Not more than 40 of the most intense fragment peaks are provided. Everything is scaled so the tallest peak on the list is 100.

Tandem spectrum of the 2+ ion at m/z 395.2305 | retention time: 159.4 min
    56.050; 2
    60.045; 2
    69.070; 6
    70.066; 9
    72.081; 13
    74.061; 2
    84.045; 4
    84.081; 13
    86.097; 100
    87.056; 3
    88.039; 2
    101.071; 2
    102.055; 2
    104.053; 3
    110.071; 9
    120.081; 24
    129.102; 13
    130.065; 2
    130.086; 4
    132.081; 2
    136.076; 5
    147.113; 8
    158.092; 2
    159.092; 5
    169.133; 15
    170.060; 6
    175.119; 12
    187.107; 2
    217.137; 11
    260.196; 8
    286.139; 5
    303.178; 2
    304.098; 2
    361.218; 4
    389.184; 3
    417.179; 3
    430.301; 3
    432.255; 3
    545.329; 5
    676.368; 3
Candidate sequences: {"MLDGILK": "80%", "AC[Carboxymethyl]AILIK": "10%", "LMDIIGK": "5%"}
Marked peaks, assuming the first: imm K-NH3 (84.081) | imm L/I (86.097) | imm D (88.039) | imm M (104.053) | y1-H2O (129.102) | y1-NH3 (130.086) | y1 (147.113) | a2 (217.137) | y2 (260.196) | int LDG (286.139) | a4 (389.184) | b4 (417.179) | y4 (430.301) | y5 (545.329)

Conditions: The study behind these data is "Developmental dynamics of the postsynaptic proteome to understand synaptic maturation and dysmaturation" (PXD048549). Species listed for the study: Callithrix jacchus and Mus musculus. Conditions of this sample: health: normal; time: adult; extract: postsynaptic density fraction. The protein sample was treated with trypsin for digestion. Data were collected with HCD fragmentation on Q Exactive HF-X.